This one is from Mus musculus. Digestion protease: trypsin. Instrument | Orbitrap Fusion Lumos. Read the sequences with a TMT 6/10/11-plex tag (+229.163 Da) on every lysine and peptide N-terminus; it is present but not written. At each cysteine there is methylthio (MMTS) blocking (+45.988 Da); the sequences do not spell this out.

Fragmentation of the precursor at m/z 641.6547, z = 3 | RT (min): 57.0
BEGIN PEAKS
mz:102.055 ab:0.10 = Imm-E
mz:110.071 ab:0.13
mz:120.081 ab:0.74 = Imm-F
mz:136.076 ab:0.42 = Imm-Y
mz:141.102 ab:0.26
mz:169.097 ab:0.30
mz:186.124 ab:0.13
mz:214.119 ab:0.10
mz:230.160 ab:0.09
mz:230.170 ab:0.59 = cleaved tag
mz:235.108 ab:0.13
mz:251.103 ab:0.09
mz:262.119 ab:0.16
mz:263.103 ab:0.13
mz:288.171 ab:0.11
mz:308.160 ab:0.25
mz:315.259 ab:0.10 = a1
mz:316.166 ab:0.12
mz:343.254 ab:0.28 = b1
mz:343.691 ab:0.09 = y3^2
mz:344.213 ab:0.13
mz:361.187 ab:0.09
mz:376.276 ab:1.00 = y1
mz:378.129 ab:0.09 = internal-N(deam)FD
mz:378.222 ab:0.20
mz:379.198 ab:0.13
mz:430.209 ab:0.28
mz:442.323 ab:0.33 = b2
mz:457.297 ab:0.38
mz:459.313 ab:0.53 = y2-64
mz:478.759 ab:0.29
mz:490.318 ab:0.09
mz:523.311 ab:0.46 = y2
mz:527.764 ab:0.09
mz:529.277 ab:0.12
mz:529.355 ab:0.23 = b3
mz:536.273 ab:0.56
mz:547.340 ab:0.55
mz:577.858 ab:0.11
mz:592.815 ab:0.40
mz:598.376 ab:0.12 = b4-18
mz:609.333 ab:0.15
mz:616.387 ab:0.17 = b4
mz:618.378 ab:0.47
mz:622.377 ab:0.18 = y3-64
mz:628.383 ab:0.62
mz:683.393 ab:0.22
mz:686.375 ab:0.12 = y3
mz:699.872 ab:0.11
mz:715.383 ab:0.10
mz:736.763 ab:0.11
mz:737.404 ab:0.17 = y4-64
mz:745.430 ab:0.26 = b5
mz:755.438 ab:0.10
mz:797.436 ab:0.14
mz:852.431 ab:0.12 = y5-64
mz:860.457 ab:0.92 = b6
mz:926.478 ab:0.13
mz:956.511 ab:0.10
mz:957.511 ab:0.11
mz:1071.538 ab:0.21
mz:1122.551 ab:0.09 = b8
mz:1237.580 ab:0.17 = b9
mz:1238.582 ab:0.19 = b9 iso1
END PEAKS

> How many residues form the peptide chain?
Residue count: 12.

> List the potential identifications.
1) LVSSEN(deam)FDDYM(ox)K [0.99]

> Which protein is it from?
Fatty acid-binding protein, adipocyte (Fabp4, P04117), residues 11 to 22.

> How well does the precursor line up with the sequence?
By calculation the m/z is 641.6534, which means an error of +2.0 ppm.

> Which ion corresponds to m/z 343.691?
The ion observed at m/z 343.691 is y3^2. It represents the last 3 residues (YMK), charge 2+.